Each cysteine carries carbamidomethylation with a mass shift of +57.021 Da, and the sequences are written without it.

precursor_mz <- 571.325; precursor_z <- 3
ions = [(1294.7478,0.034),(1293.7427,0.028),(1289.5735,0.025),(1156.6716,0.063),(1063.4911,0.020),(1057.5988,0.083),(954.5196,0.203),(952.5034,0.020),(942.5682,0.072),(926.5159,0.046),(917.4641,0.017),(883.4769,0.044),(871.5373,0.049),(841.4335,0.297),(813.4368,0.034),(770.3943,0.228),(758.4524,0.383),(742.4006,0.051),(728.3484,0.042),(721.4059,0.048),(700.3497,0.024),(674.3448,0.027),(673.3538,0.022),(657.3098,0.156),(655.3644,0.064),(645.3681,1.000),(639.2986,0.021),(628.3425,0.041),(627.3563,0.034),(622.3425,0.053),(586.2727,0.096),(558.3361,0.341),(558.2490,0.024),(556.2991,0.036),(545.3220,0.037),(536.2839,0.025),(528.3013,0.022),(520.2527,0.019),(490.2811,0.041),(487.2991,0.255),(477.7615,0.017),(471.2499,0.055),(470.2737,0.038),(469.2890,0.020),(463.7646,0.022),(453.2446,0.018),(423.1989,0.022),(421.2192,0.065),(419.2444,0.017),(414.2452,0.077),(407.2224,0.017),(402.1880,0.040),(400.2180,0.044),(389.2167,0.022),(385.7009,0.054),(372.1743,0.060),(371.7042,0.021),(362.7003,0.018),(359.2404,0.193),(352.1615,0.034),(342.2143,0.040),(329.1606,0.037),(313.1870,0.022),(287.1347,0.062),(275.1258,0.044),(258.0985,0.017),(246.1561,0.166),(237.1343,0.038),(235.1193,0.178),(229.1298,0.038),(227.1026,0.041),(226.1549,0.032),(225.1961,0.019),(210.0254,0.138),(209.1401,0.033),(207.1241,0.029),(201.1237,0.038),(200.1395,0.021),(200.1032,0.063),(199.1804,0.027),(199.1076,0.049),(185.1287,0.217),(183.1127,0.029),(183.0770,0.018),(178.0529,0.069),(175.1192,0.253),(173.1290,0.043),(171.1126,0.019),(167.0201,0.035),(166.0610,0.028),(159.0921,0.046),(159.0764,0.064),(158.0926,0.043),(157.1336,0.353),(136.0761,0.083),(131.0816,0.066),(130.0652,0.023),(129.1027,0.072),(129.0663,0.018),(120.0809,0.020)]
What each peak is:
- y1 +R, 175.1192
- y2 +A, 246.1561
- y3 +I, 359.2404
- y4 +Q, 487.2991
- y5 +A, 558.3361
- y6 +S, 645.3681
- y7 +L, 758.4524
- y8 +L, 871.5373
- y9 +A, 942.5682
- y10 +D, 1057.5988
- y11 +V, 1156.6716
- b2 +LA, 185.1287
- b4 +PH, 419.2444
- b5 +H, 556.2991
- b6 +V, 655.3644
- b7 +D, 770.3943
- b7^2, 385.7009
- b8 +A, 841.4335
- b8^2, 421.2192
- b9 +L, 954.5196
- b9^2, 477.7615
- y1-NH3, 158.0926
- y2-NH3, 229.1298
- y3-NH3, 342.2143
- y4-H2O, 469.2890
- y4-NH3, 470.2737
- y6-H2O, 627.3563
- y6-NH3, 628.3425
- a2, 157.1336
- a5, 528.3013
- a7, 742.4006
- a8, 813.4368
- a9, 926.5159
- int(SA-CO), 131.0816
- int(SA), 159.0764
- int(LS-CO), 173.1290
- int(LS-H2O), 183.1127
- int(AQ), 200.1032
- int(LS), 201.1237
- int(PH-CO), 207.1241
- int(HV-CO), 209.1401
- int(PH), 235.1193
- int(HV), 237.1343
- int(HH), 275.1258
- int(SAQ), 287.1347
- int(AQI), 313.1870
- int(HVD), 352.1615
- int(LSAQ), 400.2180
- int(HVDA), 423.1989
- int(PHHV), 471.2499
- int(PHHVD), 586.2727
- int(PHHVDA), 657.3098
Top candidate: LAPHHVDALLSAQIAR (99%)
Formula: C76H126N24O21
Theoretical neutral mass: 1710.9529 Da
Intensity explained: 78%
Cleavages seen: 13 of 15
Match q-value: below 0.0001
Protein's organism: Leishmania tarentolae

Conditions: Species in the dataset: Leishmania tarentolae and Trypanosoma cruzi cruzi. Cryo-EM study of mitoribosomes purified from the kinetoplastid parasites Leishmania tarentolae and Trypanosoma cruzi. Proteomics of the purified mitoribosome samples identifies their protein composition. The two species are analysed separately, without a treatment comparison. For digestion, trypsin was used. Spectrometer: Q Exactive.